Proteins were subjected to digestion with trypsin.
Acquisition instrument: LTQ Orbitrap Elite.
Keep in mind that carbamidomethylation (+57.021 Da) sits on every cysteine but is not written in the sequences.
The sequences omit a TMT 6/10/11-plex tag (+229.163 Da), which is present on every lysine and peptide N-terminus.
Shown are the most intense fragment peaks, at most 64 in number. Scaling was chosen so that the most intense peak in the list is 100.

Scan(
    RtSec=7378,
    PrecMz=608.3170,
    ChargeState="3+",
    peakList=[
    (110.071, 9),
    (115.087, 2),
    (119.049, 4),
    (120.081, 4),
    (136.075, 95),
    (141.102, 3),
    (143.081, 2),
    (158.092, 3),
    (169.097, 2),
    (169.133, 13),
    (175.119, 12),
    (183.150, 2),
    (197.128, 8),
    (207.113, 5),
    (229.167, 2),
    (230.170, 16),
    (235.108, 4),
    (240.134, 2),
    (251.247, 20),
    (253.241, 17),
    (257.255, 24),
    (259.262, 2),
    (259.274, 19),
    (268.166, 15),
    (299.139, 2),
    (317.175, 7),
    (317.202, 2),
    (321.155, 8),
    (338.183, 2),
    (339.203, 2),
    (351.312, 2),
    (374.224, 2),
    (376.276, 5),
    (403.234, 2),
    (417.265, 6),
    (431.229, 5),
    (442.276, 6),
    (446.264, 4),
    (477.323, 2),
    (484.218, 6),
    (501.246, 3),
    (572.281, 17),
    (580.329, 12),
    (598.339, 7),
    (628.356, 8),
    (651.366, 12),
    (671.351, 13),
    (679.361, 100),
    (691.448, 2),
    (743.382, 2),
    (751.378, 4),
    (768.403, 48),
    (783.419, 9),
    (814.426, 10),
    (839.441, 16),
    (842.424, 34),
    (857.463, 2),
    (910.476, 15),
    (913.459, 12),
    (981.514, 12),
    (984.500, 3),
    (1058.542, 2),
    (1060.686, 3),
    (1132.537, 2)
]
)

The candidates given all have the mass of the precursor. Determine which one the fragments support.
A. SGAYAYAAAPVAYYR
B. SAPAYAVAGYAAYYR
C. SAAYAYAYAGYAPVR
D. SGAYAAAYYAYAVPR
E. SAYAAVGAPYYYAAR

A
Matched fragment ions of the b and y series: 15 for A, 5 for B, 3 for C, 7 for D and 2 for E.

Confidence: 99%
Ion assignments: int(AA-CO) at 115.087, imm Y at 136.075, int(AP-CO) at 141.102, int(AA) at 143.081, y1-NH3 at 158.092, int(AP) at 169.097, int(PV-CO) at 169.133, y1 at 175.119, int(PV) at 197.128, int(AY-CO) at 207.113, whole tag at 230.170, int(AY) at 235.108, int(AAP) at 240.134, int(APV) at 268.166, b1 at 317.202, y2-NH3 at 321.155, y2 at 338.183, int(AAPV) at 339.203, b2 at 374.224, a3 at 417.265, int(PVAY) at 431.229, y3-NH3 at 484.218, y3 at 501.246, y4 at 572.281, a5 at 651.366, y5 at 671.351, b5 at 679.361, y6-NH3 at 751.378, y6 at 768.403, a6 at 814.426, y7 at 839.441, b6 at 842.424, y8 at 910.476, b7 at 913.459, y9 at 981.514, b8 at 984.500